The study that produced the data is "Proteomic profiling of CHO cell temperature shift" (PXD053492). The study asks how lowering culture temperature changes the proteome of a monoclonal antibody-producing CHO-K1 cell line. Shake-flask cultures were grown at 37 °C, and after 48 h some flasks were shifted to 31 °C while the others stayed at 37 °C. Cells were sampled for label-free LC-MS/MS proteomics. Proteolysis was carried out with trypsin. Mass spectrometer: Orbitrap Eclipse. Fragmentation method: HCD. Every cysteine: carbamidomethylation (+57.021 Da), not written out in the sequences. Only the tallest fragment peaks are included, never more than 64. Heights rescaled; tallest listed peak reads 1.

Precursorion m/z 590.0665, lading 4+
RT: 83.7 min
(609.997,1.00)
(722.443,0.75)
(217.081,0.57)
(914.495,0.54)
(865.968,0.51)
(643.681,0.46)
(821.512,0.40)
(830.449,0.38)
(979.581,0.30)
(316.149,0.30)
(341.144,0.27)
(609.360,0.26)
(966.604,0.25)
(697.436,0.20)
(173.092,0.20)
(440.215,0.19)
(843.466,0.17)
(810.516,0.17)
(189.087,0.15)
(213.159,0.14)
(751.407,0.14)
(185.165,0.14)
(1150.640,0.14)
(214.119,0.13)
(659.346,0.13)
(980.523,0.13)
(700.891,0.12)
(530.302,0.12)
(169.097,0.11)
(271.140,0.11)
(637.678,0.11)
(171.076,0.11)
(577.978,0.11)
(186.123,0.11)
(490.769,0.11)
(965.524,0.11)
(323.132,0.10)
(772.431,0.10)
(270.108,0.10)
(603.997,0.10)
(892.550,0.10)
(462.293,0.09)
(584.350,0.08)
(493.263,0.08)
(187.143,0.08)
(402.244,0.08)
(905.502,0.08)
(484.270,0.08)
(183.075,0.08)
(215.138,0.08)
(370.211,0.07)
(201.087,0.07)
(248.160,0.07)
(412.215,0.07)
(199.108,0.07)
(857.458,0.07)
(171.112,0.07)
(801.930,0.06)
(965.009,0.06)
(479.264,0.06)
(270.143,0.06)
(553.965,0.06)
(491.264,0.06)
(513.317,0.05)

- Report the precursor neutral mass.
  The value is 2356.237 Da, the product of (m/z − 1.00728) and 4.

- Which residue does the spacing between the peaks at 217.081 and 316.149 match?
  The difference is 99.068, which corresponds to valine (V), residue mass 99.068.

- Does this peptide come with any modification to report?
  Modifications to report: none.

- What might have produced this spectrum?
  TDVLTPAGTTIHGLHALEQGGLR (99%)

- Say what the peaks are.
  402.244 -> y_4+ | 530.302 -> y_5+ | 659.346 -> y_6+ | 772.431 -> y_7+ | 843.466 -> y_8+ | 980.523 -> y_9+ | 490.769 -> y_9++ | 1150.640 -> y_11+ | 700.891 -> y_13++ | 751.407 -> y_14++ | 801.930 -> y_15++ | 830.449 -> y_16++ | 553.965 -> y_16+++ | 865.968 -> y_17++ | 965.009 -> y_19++ | 643.681 -> y_19+++ | 217.081 -> b_2+ | 316.149 -> b_3+ | 914.495 -> b_18++ | 609.997 -> b_18+++ | 857.458 -> y_17-NH3++ | 905.502 -> y_18-H2O++ | 189.087 -> a_2+ | 169.097 -> int. PA | 171.112 -> int. GL | 185.165 -> int. VL-CO | 187.143 -> int. LT-CO | 199.108 -> int. TP | 213.159 -> int. VL | 215.138 -> int. LT | 270.143 -> int. TPA
Likely also present: EASAVLFTITK, charge 2, m/z 590.33; its peaks: 201.087 -> b_2+ | 248.160 -> y_2+ | 462.293 -> y_4+ | 609.360 -> y_5+ | 722.443 -> y_6+ | 821.512 -> y_7+ | 892.550 -> y_8+ | 979.581 -> y_9+